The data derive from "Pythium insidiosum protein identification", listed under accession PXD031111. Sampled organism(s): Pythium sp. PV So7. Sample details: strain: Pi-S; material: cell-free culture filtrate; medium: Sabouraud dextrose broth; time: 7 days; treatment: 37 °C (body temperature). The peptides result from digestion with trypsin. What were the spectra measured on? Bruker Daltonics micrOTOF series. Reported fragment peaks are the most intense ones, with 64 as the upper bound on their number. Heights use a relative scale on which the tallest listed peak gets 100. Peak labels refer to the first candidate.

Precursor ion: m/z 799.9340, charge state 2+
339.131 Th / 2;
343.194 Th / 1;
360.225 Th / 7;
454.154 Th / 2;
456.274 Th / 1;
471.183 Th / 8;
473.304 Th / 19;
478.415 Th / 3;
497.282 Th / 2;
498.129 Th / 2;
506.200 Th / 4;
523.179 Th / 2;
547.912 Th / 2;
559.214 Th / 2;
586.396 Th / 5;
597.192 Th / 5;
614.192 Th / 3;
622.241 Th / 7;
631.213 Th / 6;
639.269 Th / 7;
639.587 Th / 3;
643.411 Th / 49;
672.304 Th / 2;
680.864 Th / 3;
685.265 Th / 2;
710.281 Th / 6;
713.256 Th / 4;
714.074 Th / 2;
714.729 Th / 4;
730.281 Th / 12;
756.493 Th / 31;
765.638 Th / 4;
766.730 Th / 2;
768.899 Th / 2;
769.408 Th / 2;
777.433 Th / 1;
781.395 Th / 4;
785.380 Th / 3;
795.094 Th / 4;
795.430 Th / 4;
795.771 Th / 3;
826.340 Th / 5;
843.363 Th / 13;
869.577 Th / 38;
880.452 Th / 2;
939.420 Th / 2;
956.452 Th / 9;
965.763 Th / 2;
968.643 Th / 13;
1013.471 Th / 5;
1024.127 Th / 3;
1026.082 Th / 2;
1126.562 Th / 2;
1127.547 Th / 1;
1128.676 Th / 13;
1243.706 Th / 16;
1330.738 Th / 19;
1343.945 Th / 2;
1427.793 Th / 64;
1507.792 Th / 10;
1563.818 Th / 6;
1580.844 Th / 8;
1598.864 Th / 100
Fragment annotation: 360.225 is y3 +NVK, 473.304 is y4 +L, 968.643 is y9, 1128.676 is y10 +C[Carbamidomethyl], 1243.706 is y11 +D, 1330.738 is y12 +S, 1427.793 is y13 +P, 471.183 is b4, 631.213 is b5 +C[Carbamidomethyl], 1126.562 is b10, 343.194 is y3-NH3, 456.274 is y4-NH3, 339.131 is b3-NH3, 454.154 is b4-NH3, 614.192 is b5-NH3, 1598.864 is parent
Proposed peptides:
1. [Carbamidomethyl]-NPSDC[Carbamidomethyl]LLLGVLNVK (85%)
Monoisotopic mass: 1597.8498 Da
From protein: Elicitin (P43SY_003512, A0AAD5L9D0)
Residues: 83-96
Neutral mass: 1597.853 Da